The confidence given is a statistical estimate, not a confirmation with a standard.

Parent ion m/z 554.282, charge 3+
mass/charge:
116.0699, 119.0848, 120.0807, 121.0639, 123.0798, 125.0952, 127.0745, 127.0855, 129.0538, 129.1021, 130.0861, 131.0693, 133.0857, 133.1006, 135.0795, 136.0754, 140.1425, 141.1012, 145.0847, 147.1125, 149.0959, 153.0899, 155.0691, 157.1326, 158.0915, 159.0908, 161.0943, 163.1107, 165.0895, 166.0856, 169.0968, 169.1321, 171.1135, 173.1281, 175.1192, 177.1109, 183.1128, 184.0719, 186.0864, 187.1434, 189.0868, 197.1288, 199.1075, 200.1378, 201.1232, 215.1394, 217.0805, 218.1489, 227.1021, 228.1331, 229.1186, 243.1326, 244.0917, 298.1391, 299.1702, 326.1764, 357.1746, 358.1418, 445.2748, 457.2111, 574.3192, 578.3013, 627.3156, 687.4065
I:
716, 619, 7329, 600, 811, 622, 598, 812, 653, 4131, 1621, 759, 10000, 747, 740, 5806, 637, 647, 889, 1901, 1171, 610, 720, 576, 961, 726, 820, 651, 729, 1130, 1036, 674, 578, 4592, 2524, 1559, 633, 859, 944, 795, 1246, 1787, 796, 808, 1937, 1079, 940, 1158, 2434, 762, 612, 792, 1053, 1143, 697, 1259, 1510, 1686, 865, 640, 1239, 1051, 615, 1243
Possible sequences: {"VPEMIGMSELENLAK": "99%"}
Molecular formula: C71H121N17O24S2
Bond coverage: 9 of 14
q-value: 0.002
Precursor neutral mass: 1659.824 Da
Marked peaks:
ion	m/z
y1	147.11
y2	218.15
y4	445.27
y5	574.32
y6	687.41
b2	197.13
b3	326.18
b4	457.21
b6	627.32
y1-H2O	129.10
y1-NH3	130.09
y2-H2O	200.14
y2-NH3	201.12
a2	169.13

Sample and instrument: Digestion: trypsin. Which fragmentation method? HCD.